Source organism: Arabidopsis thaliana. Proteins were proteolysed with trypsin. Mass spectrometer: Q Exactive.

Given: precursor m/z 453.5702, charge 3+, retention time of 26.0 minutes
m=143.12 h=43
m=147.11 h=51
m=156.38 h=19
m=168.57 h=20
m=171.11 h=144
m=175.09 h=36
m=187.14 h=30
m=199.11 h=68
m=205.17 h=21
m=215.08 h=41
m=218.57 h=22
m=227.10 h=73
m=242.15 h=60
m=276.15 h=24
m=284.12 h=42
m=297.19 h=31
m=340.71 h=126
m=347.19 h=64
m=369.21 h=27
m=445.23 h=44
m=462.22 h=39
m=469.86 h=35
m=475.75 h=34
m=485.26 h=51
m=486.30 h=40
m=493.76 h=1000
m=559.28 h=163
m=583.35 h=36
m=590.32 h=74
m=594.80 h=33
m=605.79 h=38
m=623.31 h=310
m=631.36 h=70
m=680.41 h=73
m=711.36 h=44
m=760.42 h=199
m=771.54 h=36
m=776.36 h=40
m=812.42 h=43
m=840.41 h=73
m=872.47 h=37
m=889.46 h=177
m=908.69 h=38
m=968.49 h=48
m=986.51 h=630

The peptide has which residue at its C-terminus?
Lysine (K)

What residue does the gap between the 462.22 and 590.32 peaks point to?
Peak-to-peak difference 128.10; matches lysine (K), residue mass 128.09.

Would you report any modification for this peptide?
No reportable modification.

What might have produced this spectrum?
LGAMPEGLKDAEK
Chance of being right: 0.99

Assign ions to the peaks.
ion	m/z
y1	147.11
y2	276.15
y3	347.19
y4	462.22
y5	590.32
y7	760.42
y8	889.46
y8++	445.23
y9	986.51
y9++	493.76
y10++	559.28
y11++	594.80
y12++	623.31
b2	171.11
b3	242.15
y9-H2O	968.49
a2	143.12
internal PE-CO	199.11
internal PE	227.10
internal PEG	284.12

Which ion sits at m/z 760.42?
The ion observed at m/z 760.42 is y7. It represents the last 7 residues (GLKDAEK), charge 1+.